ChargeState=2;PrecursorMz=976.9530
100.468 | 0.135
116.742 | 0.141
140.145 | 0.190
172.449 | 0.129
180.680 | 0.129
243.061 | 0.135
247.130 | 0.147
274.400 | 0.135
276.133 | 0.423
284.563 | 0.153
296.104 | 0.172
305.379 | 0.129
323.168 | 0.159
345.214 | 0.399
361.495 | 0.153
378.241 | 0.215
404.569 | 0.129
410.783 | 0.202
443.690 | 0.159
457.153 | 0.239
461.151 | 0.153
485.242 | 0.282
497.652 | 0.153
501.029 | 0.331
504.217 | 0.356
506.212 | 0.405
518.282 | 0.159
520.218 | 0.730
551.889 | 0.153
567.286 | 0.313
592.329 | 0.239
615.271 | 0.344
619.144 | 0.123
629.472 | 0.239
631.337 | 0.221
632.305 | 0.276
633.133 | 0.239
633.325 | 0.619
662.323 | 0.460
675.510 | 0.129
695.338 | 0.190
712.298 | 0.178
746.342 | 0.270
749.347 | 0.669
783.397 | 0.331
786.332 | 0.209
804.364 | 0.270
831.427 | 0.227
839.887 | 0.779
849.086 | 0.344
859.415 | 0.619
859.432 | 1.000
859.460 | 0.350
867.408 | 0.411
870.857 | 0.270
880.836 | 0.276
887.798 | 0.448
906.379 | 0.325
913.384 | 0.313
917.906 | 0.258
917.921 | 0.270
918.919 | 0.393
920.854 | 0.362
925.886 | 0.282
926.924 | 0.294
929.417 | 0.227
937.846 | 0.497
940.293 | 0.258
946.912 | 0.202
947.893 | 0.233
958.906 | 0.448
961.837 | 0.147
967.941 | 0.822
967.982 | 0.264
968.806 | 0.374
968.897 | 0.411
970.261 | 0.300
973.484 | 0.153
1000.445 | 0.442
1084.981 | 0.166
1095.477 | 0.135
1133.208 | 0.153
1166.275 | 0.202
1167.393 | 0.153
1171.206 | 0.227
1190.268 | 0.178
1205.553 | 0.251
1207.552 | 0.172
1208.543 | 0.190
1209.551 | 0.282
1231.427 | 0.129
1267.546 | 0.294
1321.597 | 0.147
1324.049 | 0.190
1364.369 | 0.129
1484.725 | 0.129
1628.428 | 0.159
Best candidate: FQQDLNISEESRSGNQT
Confidence: 99%
PTMs: none
Precursor error: +2.2 ppm
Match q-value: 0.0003
Order taken from the database: F1-Q2, Q3-L5, S13-T17
Assigned peaks: 506.212 y5, 662.323 y6, 749.347 y7, 504.217 y9(2+), 1207.552 y11, 1321.597 y12, 276.133 b2, 632.305 b5, 746.342 b6, 859.432 b7, 615.271 b5-17, 831.427 a7, 967.941 precursor-18(2+)

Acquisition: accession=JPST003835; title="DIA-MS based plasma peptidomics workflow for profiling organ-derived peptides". Organism: Mus musculus. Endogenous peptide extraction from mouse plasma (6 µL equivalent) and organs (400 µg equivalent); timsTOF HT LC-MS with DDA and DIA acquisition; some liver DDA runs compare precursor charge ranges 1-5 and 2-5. Experimental condition: material: pancreas; extract: endogenous peptide extract. These are peptides measured without any protease digest. The spectra were recorded on timsTOF HT.